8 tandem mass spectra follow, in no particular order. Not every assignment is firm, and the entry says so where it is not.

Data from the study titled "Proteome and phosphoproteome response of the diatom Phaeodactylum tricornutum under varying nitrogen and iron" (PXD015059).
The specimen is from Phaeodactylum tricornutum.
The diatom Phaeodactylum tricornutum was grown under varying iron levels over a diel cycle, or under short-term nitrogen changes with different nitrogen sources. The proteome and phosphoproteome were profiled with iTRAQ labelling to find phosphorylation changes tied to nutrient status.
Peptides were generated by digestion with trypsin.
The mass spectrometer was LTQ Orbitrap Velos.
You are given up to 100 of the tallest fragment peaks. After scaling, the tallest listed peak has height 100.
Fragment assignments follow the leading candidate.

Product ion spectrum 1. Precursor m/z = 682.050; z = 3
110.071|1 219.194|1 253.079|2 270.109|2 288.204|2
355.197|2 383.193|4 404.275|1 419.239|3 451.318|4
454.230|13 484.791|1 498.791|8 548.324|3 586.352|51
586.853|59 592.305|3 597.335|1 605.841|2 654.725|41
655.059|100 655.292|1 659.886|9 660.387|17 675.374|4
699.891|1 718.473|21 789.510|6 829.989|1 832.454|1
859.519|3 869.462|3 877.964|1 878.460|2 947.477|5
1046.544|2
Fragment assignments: 288.204 [y2] | 832.454 [y7] | 947.477 [y8] | 1046.544 [y9] | 592.305 [y10(2+)] | 404.275 [b1] | 859.519 [b5] | 498.791 [b6(2+)] | 548.324 [b7(2+)] | 605.841 [b8(2+)] | 877.964 [b13(2+)] | 597.335 [b8-17(2+)] | 869.462 [b13-17(2+)] | 675.374 [prec-18(3+)] | 110.071 [immonium H] | 878.460 [b13(2+) iso1]
Leading candidate: [iTRAQ8plex]-VLNLDHVDTNLSEIR at M+2 (confidence 0.85)
Observed mass: 2043.128 Da (M+2 peak)

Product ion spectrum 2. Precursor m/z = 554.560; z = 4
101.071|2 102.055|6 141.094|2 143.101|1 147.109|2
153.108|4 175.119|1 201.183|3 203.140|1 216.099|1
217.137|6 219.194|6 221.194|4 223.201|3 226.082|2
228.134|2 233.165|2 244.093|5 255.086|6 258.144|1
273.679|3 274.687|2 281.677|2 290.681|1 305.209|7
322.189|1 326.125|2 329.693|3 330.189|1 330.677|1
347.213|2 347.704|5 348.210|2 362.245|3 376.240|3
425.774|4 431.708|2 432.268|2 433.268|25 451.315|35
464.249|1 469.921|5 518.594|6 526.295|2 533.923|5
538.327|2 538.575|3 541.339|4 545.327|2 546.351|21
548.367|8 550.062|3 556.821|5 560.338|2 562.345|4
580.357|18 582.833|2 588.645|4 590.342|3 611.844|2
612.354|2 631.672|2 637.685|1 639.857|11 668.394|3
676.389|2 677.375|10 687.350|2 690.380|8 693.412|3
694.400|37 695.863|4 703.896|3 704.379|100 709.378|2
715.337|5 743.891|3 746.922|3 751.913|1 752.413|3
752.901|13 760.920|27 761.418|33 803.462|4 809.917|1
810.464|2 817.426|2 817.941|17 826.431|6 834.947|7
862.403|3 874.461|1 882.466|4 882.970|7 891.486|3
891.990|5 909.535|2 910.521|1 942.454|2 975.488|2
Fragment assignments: 451.315 [y1] | 580.357 [y2] | 290.681 [y2(2+)] | 694.400 [y3] | 347.704 [y3(2+)] | 761.418 [y10(2+)] | 834.947 [y11(2+)] | 891.486 [y12(2+)] | 433.268 [b1] | 546.351 [b2] | 693.412 [b3] | 526.295 [b6(2+)] | 582.833 [b7(2+)] | 639.857 [b8(2+)] | 704.379 [b9(2+)] | 760.920 [b10(2+)] | 817.941 [b11(2+)] | 882.466 [b12(2+)] | 562.345 [y2-18] | 281.677 [y2-18(2+)] | 677.375 [y3-17] | 709.378 [y9-17(2+)] | 752.901 [y10-17(2+)] | 826.431 [y11-17(2+)] | 882.970 [y12-17(2+)] | 676.389 [b3-17] | 695.863 [b9-17(2+)] | 751.913 [b10-18(2+)] | 752.413 [b10-17(2+)] | 550.062 [prec-17(4+)] | 216.099 [int(NE-28)] | 226.082 [int(NE-18)] | 228.134 [int(LN)] | 244.093 [int(NE)] | 101.071 [immonium Q] | 102.055 [immonium E] | 305.209 [intact tag] | 891.990 [y12(2+) iso1]
Leading candidate: [iTRAQ8plex]-QLFSDRLNEINEK[iTRAQ8plex] at M+1 (confidence 0.99)
Observed mass: 2214.211 Da (M+1 peak)

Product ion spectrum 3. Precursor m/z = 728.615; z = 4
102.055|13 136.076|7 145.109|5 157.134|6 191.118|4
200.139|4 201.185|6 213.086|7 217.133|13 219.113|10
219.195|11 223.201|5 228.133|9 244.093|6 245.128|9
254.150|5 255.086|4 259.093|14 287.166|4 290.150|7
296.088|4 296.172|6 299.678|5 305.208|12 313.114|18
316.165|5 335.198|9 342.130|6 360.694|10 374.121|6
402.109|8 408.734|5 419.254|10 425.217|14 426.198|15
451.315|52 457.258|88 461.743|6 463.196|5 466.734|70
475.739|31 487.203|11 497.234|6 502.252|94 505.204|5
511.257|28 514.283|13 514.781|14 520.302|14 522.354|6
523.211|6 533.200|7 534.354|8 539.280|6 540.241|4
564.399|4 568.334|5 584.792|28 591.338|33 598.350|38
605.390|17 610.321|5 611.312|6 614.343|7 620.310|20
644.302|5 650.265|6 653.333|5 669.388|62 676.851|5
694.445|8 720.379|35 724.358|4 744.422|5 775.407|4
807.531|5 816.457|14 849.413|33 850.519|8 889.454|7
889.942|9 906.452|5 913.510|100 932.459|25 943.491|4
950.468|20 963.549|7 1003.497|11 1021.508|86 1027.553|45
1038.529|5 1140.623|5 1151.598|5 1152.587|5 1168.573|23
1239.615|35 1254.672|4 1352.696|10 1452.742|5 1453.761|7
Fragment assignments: no assignments
Leading candidate: not identified
Observed mass: 2910.431 Da

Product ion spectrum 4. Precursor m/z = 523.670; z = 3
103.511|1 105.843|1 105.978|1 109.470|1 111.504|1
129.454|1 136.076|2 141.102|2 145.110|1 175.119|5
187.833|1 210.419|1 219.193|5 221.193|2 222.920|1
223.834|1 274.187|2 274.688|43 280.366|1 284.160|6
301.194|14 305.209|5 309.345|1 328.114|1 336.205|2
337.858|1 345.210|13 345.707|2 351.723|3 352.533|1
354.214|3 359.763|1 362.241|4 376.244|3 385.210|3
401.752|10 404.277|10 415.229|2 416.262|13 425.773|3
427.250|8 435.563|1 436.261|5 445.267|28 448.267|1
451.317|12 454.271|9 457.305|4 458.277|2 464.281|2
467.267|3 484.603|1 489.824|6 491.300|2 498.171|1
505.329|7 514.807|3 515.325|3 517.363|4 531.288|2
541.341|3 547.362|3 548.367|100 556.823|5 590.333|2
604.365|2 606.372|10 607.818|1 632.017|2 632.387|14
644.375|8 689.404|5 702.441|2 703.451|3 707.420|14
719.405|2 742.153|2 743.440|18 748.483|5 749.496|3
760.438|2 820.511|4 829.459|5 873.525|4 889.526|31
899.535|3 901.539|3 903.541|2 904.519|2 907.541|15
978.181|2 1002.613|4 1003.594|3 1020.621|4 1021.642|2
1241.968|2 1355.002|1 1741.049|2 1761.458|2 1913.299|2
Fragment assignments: 451.317 [y1] | 548.367 [y2] | 274.688 [y2(2+)] | 748.483 [y4] | 505.329 [b2] | 606.372 [b3] | 707.420 [b4] | 820.511 [b5] | 907.541 [b6] | 1020.621 [b7] | 689.404 [b4-18] | 889.526 [b6-18] | 1002.613 [b7-18] | 305.209 [intact tag]
Leading candidate: [iTRAQ8plex]-TVTTISIPK[iTRAQ8plex] at M+1 (confidence 0.98)
Observed mass: 1567.988 Da (M+1 peak)

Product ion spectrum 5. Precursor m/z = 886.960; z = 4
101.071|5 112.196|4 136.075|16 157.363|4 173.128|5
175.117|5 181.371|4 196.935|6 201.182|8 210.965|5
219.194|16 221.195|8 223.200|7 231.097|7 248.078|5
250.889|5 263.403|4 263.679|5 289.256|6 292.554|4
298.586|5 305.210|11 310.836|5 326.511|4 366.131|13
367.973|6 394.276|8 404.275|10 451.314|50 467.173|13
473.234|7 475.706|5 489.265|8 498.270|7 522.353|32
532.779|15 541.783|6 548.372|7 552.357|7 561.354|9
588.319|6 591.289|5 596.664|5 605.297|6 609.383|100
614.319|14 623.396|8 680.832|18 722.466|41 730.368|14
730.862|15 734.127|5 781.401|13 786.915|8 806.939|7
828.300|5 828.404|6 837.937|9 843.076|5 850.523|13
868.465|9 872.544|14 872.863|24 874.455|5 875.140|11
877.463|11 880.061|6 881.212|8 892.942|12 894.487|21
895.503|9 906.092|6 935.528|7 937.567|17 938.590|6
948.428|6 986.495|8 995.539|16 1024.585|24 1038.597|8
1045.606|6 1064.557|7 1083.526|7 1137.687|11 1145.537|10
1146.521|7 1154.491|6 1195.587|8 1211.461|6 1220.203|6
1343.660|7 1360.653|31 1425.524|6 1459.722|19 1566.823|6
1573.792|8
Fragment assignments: 451.314 [y1] | 522.353 [y2] | 609.383 [y3] | 722.466 [y4] | 850.523 [y5] | 937.567 [y6] | 1024.585 [y7] | 806.939 [y13(2+)] | 986.495 [y16(2+)] | 404.275 [b1] | 781.401 [b4] | 894.487 [b5] | 995.539 [b6] | 1360.653 [b9] | 1459.722 [b10] | 1064.557 [b7-18] | 231.097 [int(TE)] | 467.173 [int(TSYD)] | 101.071 [immonium Q] | 136.075 [immonium Y] | 305.210 [intact tag]
Leading candidate: [iTRAQ8plex]-VM[Oxidation]TELTSYDVLTEEFGGDVLSSQISAK[iTRAQ8plex] at M+1 (confidence 0.99)
Observed mass: 3543.811 Da (M+1 peak)

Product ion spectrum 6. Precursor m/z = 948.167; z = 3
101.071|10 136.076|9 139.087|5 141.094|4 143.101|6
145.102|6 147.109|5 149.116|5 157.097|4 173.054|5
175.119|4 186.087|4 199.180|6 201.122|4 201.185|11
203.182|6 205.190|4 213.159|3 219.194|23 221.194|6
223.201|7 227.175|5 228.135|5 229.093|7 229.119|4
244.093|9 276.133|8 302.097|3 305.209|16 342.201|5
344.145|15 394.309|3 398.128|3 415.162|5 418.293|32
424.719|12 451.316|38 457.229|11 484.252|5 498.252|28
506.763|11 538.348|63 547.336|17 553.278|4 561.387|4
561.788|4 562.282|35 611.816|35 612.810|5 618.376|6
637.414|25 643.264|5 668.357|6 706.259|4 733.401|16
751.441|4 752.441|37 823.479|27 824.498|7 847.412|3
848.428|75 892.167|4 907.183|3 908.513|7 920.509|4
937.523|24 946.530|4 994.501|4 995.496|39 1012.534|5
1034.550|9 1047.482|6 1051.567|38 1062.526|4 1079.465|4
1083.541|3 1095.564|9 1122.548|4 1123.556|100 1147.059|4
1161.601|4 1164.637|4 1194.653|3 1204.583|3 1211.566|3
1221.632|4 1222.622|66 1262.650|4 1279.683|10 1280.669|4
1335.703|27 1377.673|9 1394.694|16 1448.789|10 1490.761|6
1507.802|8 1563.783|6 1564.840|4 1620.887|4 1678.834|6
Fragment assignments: 451.316 [y1] | 538.348 [y2] | 637.414 [y3] | 752.441 [y4] | 823.479 [y5] | 937.523 [y6] | 1051.567 [y7] | 1164.637 [y8] | 1279.683 [y9] | 1394.694 [y10] | 1507.802 [y11] | 1620.887 [y12] | 418.293 [b1] | 547.336 [b2] | 618.376 [b3] | 733.401 [b4] | 848.428 [b5] | 995.496 [b6] | 1123.556 [b7] | 1222.622 [b8] | 1335.703 [b9] | 1448.789 [b10] | 1678.834 [b12] | 920.509 [y6-17] | 1034.550 [y7-17] | 1262.650 [y9-17] | 1377.673 [y10-17] | 1490.761 [y11-17] | 1204.583 [y19-17(2+)] | 1095.564 [a7] | 186.087 [int(NA)] | 199.180 [int(LL-28)] | 201.122 [int(LD-28)] | 213.159 [int(VL)] | 227.175 [int(LL)] | 228.135 [int(QV)] | 229.093 [int(NN)] | 229.119 [int(LD)] | 276.133 [int(FQ)] | 302.097 [int(ADD)] | 342.201 [int(LLD)] | 344.145 [int(LDD)] | 457.229 [int(LLDD)] | 101.071 [immonium Q] | 305.209 [intact tag]
Leading candidate: [iTRAQ8plex]-IQ[Deamidated]ADDFQVLLDDINNADVSK[iTRAQ8plex] (confidence 0.99)
Observed mass: 2841.479 Da

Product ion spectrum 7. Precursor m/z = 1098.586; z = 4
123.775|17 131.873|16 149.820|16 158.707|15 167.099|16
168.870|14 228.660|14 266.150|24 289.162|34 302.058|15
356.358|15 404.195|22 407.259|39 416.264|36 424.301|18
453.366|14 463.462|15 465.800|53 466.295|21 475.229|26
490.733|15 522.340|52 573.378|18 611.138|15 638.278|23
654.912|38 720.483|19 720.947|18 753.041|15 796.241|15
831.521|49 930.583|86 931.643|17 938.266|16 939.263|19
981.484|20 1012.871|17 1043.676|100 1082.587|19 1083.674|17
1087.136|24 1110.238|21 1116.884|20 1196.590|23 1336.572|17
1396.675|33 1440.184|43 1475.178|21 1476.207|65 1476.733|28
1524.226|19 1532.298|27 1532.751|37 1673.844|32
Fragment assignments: 289.162 [y2] | 404.195 [y3] | 475.229 [y4] | 638.278 [y5] | 1196.590 [y17(2+)] | 1396.675 [y21(2+)] | 1440.184 [y22(2+)] | 1673.844 [y27(2+)] | 831.521 [b6] | 930.583 [b7] | 1043.676 [b8]
Leading candidate: [iTRAQ8plex]-VGAVTVVLPSVLASDATIM[Oxidation]K[iTRAQ8plex]DFATSFYQ[Deamidated]TLYADNR at M+2 (confidence 0.55); or [iTRAQ8plex]-VGAVTVVLPSVLASDATIM[Oxidation]K[iTRAQ8plex]DFATSFYQTLYADNR at M+3 (confidence 0.35)
Either deamidation, or the instrument picked a heavier isotope.
Observed mass: 4390.315 Da (M+2 peak)

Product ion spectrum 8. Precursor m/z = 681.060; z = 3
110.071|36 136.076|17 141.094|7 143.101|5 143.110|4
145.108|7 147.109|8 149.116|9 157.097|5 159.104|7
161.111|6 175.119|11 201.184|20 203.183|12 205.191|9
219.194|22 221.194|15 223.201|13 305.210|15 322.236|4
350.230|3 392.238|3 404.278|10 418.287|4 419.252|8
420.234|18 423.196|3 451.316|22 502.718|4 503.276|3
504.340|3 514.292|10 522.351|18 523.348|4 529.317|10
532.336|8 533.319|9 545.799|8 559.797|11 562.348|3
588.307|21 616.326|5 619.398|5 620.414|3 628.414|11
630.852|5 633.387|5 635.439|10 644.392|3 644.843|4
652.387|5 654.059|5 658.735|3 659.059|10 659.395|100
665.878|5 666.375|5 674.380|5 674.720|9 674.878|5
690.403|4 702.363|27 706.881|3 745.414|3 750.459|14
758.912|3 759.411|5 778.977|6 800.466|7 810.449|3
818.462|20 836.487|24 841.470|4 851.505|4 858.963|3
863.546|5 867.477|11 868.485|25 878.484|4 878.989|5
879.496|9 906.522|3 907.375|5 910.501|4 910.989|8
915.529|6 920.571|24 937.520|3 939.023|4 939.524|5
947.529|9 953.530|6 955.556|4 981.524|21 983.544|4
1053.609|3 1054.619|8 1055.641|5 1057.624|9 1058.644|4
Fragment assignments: 451.316 [y1] | 522.351 [y2] | 635.439 [y3] | 750.459 [y4] | 863.546 [y5] | 920.571 [y6] | 1057.624 [y7] | 529.317 [y7(2+)] | 674.878 [y9(2+)] | 810.449 [y12(2+)] | 419.252 [b1] | 532.336 [b2] | 633.387 [b3] | 690.403 [b4] | 818.462 [b5] | 981.524 [b6] | 559.797 [b7(2+)] | 588.307 [b8(2+)] | 644.843 [b9(2+)] | 702.363 [b10(2+)] | 758.912 [b11(2+)] | 665.878 [y9-18(2+)] | 666.375 [y9-17(2+)] | 800.466 [b5-18] | 504.340 [a2] | 953.530 [a6] | 674.380 [prec-17(3+)] | 423.196 [int(HGLD)] | 110.071 [immonium H] | 136.076 [immonium Y] | 305.210 [intact tag] | 674.720 [prec-17(3+) iso1] | 759.411 [b11(2+) iso1]
Leading candidate: [iTRAQ8plex]-NLTGQYHGLDIAK[iTRAQ8plex] at M+3 (confidence 0.99)
Observed mass: 2040.158 Da (M+3 peak)